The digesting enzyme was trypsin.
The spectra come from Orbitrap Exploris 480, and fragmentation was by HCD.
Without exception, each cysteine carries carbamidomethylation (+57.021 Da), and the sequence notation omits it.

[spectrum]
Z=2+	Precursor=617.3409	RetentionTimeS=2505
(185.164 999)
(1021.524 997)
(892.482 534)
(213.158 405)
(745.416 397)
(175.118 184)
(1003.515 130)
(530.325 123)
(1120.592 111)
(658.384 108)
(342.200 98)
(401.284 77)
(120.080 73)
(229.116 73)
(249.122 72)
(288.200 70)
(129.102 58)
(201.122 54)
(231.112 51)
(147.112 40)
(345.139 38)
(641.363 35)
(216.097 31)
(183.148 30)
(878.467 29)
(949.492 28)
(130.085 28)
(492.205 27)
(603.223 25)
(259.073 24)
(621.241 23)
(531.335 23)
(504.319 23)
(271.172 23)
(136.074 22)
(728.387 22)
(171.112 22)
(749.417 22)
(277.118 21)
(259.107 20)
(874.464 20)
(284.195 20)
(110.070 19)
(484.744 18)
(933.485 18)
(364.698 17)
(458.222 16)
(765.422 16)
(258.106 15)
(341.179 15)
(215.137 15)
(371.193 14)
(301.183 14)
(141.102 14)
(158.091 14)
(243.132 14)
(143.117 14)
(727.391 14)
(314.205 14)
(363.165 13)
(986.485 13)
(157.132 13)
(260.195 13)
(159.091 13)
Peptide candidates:
1) LVEFSQEIIR	0.99
Modified residues: none
Monoisotopic mass: 1232.6765 Da
Precursor mass error: -7.5 ppm
Share of listed intensity explained: 88%
Order not fixed by the main ion series: none
Fragment ions:
y1 175.12
y2 288.20
y3 401.28
y4 530.33
y5 658.38
y6 745.42
y7 892.48
y8 1021.52
y9 1120.59
b2 213.16
b3 342.20
y1-NH3 158.09
y2-NH3 271.17
y5-NH3 641.36
y6-NH3 728.39
y6-NH3^2 364.70
y7-H2O 874.46
y8-H2O 1003.52
a2 185.16
a3 314.21
internal VE-CO 201.12
internal EI-CO 215.14
internal SQ 216.10
internal VE 229.12
internal EI 243.13
internal EF-CO 249.12
internal QE 258.11
internal EF-H2O 259.11
internal EF 277.12
internal SQE 345.14
internal FSQ 363.17
internal QEI 371.19
internal SQEI 458.22
internal EFSQ 492.21
imm(F) 120.08